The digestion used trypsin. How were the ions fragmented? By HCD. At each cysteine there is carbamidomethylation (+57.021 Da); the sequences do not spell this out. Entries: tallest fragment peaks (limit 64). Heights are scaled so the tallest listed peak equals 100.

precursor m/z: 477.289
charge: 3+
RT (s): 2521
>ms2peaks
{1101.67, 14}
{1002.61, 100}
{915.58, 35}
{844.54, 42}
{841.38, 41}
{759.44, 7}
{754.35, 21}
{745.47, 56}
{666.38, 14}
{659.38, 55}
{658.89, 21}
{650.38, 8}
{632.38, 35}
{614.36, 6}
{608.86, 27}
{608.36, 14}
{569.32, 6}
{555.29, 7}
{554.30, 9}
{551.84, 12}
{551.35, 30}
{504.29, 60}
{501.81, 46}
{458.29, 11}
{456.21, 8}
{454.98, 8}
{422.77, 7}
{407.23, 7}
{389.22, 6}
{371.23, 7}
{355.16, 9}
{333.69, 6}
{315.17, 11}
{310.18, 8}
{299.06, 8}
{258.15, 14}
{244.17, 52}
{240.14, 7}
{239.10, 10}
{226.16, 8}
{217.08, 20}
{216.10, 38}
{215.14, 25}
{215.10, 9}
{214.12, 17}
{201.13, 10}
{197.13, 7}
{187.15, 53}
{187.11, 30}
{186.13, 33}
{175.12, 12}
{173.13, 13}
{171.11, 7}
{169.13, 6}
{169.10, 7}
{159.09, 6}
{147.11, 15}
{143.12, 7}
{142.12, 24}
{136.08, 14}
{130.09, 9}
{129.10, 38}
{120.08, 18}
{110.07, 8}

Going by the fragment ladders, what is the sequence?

A neutral mass of 1428.845 Da follows from the precursor at m/z 477.289 with charge 3+.

With water plus a proton (19.018) as the starting point, the y ladder from the C-terminus reads:
y1 147.11: +128.09 = K
y2 244.17: +97.06 = P
y3 407.23: +163.06 = Y
y4 504.29: +97.06 = P
y5 632.38: +128.09 = K
y6 745.47: +113.09 = L/I
y7 844.54: +99.07 = V
y8 915.58: +71.04 = A
y9 1002.61: +87.03 = S
y10 1101.67: +99.06 = V
What remains between the final y ion and the whole peptide (MH+)? 328.18 = an unresolved gap

These steps get as far as [328.18]VSAVLKPYPK, leaving the gaps open. Read L as L or I.

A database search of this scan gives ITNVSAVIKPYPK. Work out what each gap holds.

The gap of 328.18 is ITN, calculated 328.175.
Calculated mass 1428.834 Da; observed 1428.845 Da.

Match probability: 99%
Annotation:
- 1002.61: y9
- 504.29: y4
- 745.47: y6
- 187.15: a2
- 244.17: y2
- 501.81: y9++
- 844.54: y7
- 129.10: y1-H2O
- 216.10: int TN
- 632.38: y5
- 915.58: y8
- 186.13: int NV-CO
- 551.35: y10++
- 187.11: int VS
- 215.14: b2
- 658.89: y12++
- 214.12: int NV
- 147.11: y1
- 608.36: y11++
- 136.08: imm Y
- 1101.67: y10
- 258.15: int VSA
- 315.17: int TNV
- 458.29: y8++
- 130.09: y1-NH3
- 226.16: y2-H2O
- 650.38: y12-NH3++
- 371.23: int SAVI
- 171.11: int AV
- 169.10: int VS-H2O
- 143.12: int AV-CO
- 407.23: y3
- 240.14: int VSA-H2O
- 422.77: y7++
- 197.13: b2-H2O
- 389.22: y3-H2O